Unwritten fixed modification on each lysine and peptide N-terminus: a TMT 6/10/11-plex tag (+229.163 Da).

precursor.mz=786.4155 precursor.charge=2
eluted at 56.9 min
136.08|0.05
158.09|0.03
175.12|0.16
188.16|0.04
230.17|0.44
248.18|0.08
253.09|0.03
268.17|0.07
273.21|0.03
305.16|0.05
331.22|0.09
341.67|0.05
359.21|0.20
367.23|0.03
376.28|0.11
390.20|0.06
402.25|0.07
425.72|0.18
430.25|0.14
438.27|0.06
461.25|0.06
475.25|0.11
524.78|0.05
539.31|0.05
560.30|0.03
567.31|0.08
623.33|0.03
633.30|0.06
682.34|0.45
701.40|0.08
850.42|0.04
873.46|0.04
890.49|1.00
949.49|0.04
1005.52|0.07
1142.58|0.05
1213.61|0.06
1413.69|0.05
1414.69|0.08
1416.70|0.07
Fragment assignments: {"158.09": "y1-NH3", "175.12": "y1", "230.17": "cleaved tag", "253.09": "HD internal", "268.17": "PAV internal", "305.16": "y2-NH3", "331.22": "a1", "359.21": "b1", "367.23": "PAVV internal", "402.25": "a2", "425.72": "b6²⁺", "430.25": "b2", "438.27": "PAVVA internal", "475.25": "b7²⁺", "524.78": "b8²⁺", "539.31": "a3", "560.30": "b9²⁺", "567.31": "b3", "623.33": "y5", "682.34": "b4", "850.42": "b6", "873.46": "y8-NH3", "890.49": "y8", "949.49": "b7", "1005.52": "y9", "1142.58": "y10", "1213.61": "y11"}
Hits:
1. EAHDPAVVAMFR 99%
Mods: only the fixed ones | Bonds covered: 9 of 11 | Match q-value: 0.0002 | Precursor neutral mass: 1570.816 Da

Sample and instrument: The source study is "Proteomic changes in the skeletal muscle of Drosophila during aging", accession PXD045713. The sample under study is from Drosophila melanogaster. The sample: run type: fraction series; strain: w1118; material: thorax (skeletal muscle), male; mixed conditions: age 1 week and 8 weeks; fraction: 13. The protease used was trypsin. Spectra from Orbitrap Fusion, fragmentation method HCD.